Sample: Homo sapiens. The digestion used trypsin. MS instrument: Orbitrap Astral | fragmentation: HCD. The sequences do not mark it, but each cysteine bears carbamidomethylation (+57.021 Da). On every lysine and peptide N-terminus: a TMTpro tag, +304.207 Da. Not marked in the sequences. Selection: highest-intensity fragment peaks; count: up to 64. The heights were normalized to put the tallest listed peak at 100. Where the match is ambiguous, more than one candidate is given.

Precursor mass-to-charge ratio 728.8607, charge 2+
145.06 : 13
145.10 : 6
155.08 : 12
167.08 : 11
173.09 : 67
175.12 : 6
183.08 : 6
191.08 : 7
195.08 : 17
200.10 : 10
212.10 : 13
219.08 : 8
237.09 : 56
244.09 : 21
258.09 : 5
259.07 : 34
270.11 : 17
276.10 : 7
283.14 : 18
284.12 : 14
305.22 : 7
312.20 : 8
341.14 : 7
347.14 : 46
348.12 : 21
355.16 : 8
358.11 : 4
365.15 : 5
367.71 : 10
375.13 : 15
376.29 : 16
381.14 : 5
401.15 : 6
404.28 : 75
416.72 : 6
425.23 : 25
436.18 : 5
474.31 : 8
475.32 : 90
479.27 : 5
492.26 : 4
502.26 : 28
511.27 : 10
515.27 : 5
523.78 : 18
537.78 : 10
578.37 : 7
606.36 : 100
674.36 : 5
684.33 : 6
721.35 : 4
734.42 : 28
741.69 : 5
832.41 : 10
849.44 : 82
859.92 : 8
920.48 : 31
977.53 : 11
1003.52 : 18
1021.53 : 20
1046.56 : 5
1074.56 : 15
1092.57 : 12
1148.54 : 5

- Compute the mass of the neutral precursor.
  Neutral mass: 1455.707 Da; formula: (m/z − 1.00728) × 2.

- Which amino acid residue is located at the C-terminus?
  Alanine, symbol A.

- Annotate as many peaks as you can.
  173.09 [y2-CH4SO], 200.10 [internal-AQ], 219.08 [y2-H2O], 237.09 [y2], 244.09 [internal-QD], 276.10 [internal-QM[+15.9949]], 347.14 [y3-H2O], 348.12 [y3-NH3], 375.13 [internal-MQD], 376.29 [a1], 404.28 [b1], 436.18 [y4], 475.32 [b2], 578.37 [a3], 606.36 [b3], 734.42 [b4], 832.41 [b5-NH3], 849.44 [b5], 920.48 [b6], 1003.52 [b7-H2O], 1021.53 [b7], 1074.56 [b8-H2O], 1092.57 [b8]

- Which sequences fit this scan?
  VAMQDATAQM[+15.9949]A
How sure: confident

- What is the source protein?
  Aconitate hydratase, mitochondrial (ACO2, Q99798), residues 96 to 106.

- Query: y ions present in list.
  y2 and y4.